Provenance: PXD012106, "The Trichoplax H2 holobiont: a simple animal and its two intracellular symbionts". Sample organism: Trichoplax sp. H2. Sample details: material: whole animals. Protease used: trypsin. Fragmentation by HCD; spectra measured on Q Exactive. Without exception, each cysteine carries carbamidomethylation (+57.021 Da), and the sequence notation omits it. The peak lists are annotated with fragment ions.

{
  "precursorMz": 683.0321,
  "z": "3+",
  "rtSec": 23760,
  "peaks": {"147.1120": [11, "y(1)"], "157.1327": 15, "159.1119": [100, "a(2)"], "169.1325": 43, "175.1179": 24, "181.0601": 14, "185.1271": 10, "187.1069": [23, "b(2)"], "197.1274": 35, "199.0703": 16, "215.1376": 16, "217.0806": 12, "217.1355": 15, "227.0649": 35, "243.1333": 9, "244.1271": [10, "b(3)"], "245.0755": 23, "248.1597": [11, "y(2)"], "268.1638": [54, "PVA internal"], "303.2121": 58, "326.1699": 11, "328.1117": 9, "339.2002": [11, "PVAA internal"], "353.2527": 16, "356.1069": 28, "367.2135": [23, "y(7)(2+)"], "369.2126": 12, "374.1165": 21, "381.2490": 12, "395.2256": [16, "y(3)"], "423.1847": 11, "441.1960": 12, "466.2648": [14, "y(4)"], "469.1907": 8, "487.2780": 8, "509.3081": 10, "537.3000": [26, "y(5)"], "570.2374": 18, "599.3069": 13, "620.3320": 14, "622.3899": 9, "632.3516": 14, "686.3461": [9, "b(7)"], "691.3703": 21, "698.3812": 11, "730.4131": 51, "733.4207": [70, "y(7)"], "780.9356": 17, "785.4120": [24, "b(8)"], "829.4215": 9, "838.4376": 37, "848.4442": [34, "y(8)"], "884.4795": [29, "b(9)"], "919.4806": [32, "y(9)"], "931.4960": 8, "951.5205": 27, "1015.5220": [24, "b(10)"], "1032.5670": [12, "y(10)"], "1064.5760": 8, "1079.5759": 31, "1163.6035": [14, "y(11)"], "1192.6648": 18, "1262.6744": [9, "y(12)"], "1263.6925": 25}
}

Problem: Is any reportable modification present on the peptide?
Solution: No reportable modification.

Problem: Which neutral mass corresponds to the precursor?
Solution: 2046.074 Da, found by subtracting 1.00728 from the m/z and multiplying the difference by 3.

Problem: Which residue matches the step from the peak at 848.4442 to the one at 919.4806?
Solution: gap=71.0364; residue=alanine (A); residue mass=71.0371

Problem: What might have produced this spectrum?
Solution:
* SVGAENKVVMLADPVAAFTK | 99%

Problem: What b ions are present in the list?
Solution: b2, b3, b7, b8, b9 and b10.

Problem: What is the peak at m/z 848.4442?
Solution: m/z 848.4442 corresponds to y(8), i.e. the last 8 residues (DPVAAFTK), charge 1+.